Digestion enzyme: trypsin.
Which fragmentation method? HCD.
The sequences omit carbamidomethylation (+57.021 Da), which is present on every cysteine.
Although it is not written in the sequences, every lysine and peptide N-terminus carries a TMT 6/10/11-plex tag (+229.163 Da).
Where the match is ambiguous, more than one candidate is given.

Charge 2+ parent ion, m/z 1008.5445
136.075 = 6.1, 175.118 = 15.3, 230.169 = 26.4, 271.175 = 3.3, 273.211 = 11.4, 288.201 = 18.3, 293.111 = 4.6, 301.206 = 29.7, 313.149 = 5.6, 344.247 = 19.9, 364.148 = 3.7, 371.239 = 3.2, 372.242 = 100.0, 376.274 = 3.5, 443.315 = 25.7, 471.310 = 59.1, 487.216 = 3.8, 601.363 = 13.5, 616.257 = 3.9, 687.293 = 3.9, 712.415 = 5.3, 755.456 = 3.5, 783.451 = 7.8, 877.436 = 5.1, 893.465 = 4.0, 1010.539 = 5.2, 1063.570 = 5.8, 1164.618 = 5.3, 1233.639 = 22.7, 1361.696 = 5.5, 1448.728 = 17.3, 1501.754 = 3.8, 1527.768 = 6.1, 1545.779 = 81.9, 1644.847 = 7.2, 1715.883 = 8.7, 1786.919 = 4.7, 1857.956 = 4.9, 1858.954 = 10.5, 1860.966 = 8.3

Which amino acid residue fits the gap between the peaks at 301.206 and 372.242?
The residue mass of alanine (A) is 71.037, which matches the gap of 71.036.

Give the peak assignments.
y(1) 175.118
y(2) 288.201
y(5) 601.363
y(7) 893.465
y(9) 1063.570
y(10) 1164.618
y(11) 1233.639
y(13) 1361.696
y(14) 1448.728
y(15) 1545.779
y(16) 1644.847
y(17) 1715.883
b(1) 301.206
b(2) 372.242
b(3) 471.310
b(6) 712.415
b(7) 783.451
b(10) 1010.539
y(2)-NH3 271.175
y(15)-H2O 1527.768
a(1) 273.211
a(2) 344.247
a(3) 443.315
a(7) 755.456
int YE 293.111
int PSGA 313.149
int YEA 364.148
Y immonium 136.075
whole tag 230.169

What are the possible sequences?
AAVPSGAS[Dehydrated]TGIYEALELR
Probability: 0.85

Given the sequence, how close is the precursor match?
Calculation gives m/z 1008.5518, hence an error of -7.2 ppm.